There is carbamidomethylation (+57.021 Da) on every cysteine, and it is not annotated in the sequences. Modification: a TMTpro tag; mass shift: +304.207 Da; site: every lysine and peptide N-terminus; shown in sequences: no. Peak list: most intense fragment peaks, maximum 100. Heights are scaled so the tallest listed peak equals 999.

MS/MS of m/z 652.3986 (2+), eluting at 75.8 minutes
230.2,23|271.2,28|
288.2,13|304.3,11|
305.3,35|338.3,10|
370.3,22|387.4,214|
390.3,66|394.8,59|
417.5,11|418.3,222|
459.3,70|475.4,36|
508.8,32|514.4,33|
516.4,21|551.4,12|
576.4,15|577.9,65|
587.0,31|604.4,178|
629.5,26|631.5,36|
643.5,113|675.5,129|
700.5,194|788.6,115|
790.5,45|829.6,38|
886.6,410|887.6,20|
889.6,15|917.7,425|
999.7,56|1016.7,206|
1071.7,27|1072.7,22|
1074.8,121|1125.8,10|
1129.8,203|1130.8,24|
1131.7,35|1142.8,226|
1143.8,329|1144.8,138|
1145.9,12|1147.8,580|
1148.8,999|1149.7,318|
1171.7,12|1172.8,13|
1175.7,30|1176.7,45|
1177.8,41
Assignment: LGEAIEVIR
Assignment confidence: 0.99
Modified residues: only the fixed ones
Molecular formula: C52[13C]7H103N13[15N]2O17
Explained intensity: 44%
Measured neutral mass: 1302.783 Da
Assignments:
271.2 → y2-NH3
370.3 → y3-NH3
387.4 → y3
390.3 → a1
418.3 → b1
475.4 → b2
516.4 → y4
604.4 → b3
629.5 → y5
643.5 → precursor-H2O²⁺
675.5 → b4
700.5 → y6
788.6 → b5
829.6 → y7
886.6 → y8
887.6 → y8 M+1
917.7 → b6
999.7 → b7-NH3
1016.7 → b7
1129.8 → b8
1130.8 → b8 M+1

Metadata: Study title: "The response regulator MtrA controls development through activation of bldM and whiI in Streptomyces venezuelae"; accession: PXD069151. The sample was taken from Streptomyces venezuelae. The sample: strain: NRRL B-65442; material: mycelium from agar colonies; time: 5 days; mixed channels: wild type and mtrA deletion, each on MYM agar and R2YE agar; genome: NZ_CP018074.1. Digestion was done with trypsin. How were the spectra acquired? On Orbitrap Eclipse, using CID. Expect fragment mass errors of up to 0.5 m/z.